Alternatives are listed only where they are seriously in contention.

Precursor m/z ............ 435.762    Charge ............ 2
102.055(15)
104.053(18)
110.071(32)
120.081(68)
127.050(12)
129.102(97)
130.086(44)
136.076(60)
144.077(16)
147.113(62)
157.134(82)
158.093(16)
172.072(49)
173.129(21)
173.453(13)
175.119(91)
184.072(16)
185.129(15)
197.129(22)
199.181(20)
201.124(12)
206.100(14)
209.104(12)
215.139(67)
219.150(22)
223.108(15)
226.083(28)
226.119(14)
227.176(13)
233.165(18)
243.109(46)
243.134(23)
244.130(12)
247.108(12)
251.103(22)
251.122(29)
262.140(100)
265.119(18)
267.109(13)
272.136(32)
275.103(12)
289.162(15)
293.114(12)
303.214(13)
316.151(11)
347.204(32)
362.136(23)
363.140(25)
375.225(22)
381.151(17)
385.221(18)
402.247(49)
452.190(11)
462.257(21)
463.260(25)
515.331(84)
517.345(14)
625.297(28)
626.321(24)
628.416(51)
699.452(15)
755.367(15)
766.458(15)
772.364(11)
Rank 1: NGAIIINR
Confidence: secure
Alternatives: n/a
Mods: none
Monoisotopic mass: 869.5083 Da
Bond coverage: 6 of 7
Protein match: Pyridine nucleotide-disulfide oxidoreductase (ndh, D5RCL2)
Location: 266-273
Neutral mass: 869.509 Da
Residues the ladder does not order: N1-G2
Peak assignments: 175.119: y1; 515.331: y4; 628.416: y5; 172.072: b2; 402.247: y3; 243.109: b3; 272.136: y2-NH3; 226.083: b3-NH3; 385.221: y3-NH3; 144.077: a2; 158.093: y1-NH3; 289.162: y2; 699.452: y6

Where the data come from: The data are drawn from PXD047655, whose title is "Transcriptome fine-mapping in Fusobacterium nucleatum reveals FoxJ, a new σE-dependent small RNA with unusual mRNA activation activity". The material is from Fusobacterium nucleatum subsp. nucleatum ATCC 23726. Recorded for this sample: strain: ATCC 23726; material: cells; genome: NZ_CP028109.1. Cleaved with trypsin. How were the spectra acquired? On Orbitrap Fusion, using HCD.